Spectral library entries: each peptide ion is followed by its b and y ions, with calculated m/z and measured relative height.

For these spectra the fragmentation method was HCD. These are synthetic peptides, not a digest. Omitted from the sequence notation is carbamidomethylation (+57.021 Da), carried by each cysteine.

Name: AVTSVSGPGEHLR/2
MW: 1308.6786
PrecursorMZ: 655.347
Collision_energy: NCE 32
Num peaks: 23
171.11 26 b2+
175.12 5 y1+
272.16 10 b3+
288.20 3 y2+
354.69 4 y6++
359.19 7 b4+
383.20 5 y7++
425.26 9 y3+
426.72 10 y8++
458.26 1 b5+
476.25 5 y9++
519.77 5 y10++
545.29 1 b6+
554.30 2 y4+
570.29 11 y11++
611.33 3 y5+
619.83 1 y12++
708.38 26 y6+
765.40 40 y7+
852.43 100 y8+
951.50 18 y9+
1038.53 18 y10+
1139.58 19 y11+

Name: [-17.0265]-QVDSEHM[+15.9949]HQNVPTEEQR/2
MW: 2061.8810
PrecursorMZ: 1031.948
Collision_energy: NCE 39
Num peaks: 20
175.12 30 y1+
211.11 6 b2+
303.18 53 y2+
326.13 9 b3+
413.17 14 b4+
432.22 20 y3+
542.21 2 b5+
561.26 8 y4+
619.30 5 y10++
662.31 8 y5+
679.27 65 b6+
759.36 100 y6+
761.35 7 y12++
826.30 7 b7+
858.43 17 y7+
963.36 1 b8+
972.47 33 y8+
1100.53 28 y9+
1205.46 5 b10+
1237.59 35 y10+

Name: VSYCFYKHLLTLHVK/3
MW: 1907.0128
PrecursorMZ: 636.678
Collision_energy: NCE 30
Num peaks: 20
147.11 21 y1+
187.11 27 b2+
246.18 16 y2+
383.24 16 y3+
480.80 10 y8++
496.32 3 y4+
543.25 4 b8++
597.37 21 y5+
599.79 3 b9++
626.38 4 y10++
699.92 34 y11++
710.46 30 y6+
779.93 71 y12++
820.33 3 b6+
823.54 14 y7+
831.93 20 b13++
861.46 73 y13++
904.98 100 y14++
960.60 20 y8+
1088.69 3 y9+

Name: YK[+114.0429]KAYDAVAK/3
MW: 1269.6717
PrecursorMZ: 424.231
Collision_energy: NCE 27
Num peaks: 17
136.07 100 imm(Y)
147.11 48 y1+
218.15 53 y2+
303.17 10 b4++
317.22 20 y3+
333.68 8 y6++
388.26 51 y4+
433.24 37 y8++
442.22 9 b6++
477.74 20 b7++
503.28 79 y5+
554.31 37 y9++
605.34 14 b4+
666.35 43 y6+
737.38 35 y7+
865.48 46 y8+
954.47 21 b7+

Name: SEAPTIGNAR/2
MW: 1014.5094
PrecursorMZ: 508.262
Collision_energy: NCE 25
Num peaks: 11
217.08 44 b2+
288.12 21 b3+
360.20 1 y3+
364.71 100 y7++
400.22 38 y8++
417.22 18 y4+
530.30 9 y5+
599.30 2 b6+
631.35 11 y6+
728.40 61 y7+
799.44 21 y8+

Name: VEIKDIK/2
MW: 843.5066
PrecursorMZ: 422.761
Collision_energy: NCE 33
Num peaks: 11
147.11 65 y1+
229.12 100 b2+
260.20 99 y2+
308.71 5 y5++
342.20 5 b3+
375.22 32 y3+
470.30 16 b4+
503.32 35 y4+
585.32 49 b5+
616.40 70 y5+
745.45 56 y6+

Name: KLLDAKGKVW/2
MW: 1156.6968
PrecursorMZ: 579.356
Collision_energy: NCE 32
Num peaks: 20
205.10 88 y1+
242.19 28 b2+
304.17 37 y2+
355.27 14 b3+
427.78 26 b8++
458.77 33 y8++
470.30 26 b4+
477.31 100 b9++
489.28 28 y4+
515.31 14 y9++
541.33 19 b5+
617.38 23 y5+
669.43 23 b6+
688.41 44 y6+
726.45 23 b7+
803.44 47 y7+
854.55 35 b8+
916.53 93 y8+
953.61 44 b9+
1029.61 40 y9+